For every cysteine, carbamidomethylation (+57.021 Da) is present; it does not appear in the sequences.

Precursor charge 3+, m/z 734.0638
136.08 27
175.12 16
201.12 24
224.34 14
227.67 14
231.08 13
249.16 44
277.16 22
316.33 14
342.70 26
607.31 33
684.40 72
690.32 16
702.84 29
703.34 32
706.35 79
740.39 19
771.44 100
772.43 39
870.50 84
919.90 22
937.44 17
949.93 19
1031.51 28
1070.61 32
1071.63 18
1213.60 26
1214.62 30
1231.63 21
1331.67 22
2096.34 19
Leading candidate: YIDPEKGDIVTVVSPALLDR
Est. probability: 0.90
Other possibilities: -
Mods: none
Calculated mass: 2199.1787 Da
Mass error: -4.1 ppm
Intensity explained: 60%
Bond coverage: 8 of 19
Protein's organism: Homo sapiens
Specificity: one end was not made by the enzyme
Order taken from the database: Y1-I2, D3-I9, P15-D19
Ions assigned:
136.08 27 immonium Y
175.12 16 y1
201.12 24 int. VT
224.34 14 ?
227.67 14 ?
231.08 13 ?
249.16 44 a2
277.16 22 b2
316.33 14 ?
342.70 26 y6^2
607.31 33 b11-H2O^2
684.40 72 y6
690.32 16 ?
702.84 29 ?
703.34 32 ?
706.35 79 ?
740.39 19 ?
771.44 100 y7
772.43 39 ?
870.50 84 y8
919.90 22 ?
937.44 17 ?
949.93 19 ?
1031.51 28 b9
1070.61 32 y10
1071.63 18 ?
1213.60 26 b11-H2O
1214.62 30 b11-NH3
1231.63 21 b11
1331.67 22 ?
2096.34 19 ?

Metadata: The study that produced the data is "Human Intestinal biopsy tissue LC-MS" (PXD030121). The biological source of the sample is Homo sapiens. The sample: material: colon biopsy tissue; clinical group: severe ulcerative colitis; treatment: none (no infliximab history). The proteins were cleaved with trypsin. Acquisition: HCD on Orbitrap Exploris 480.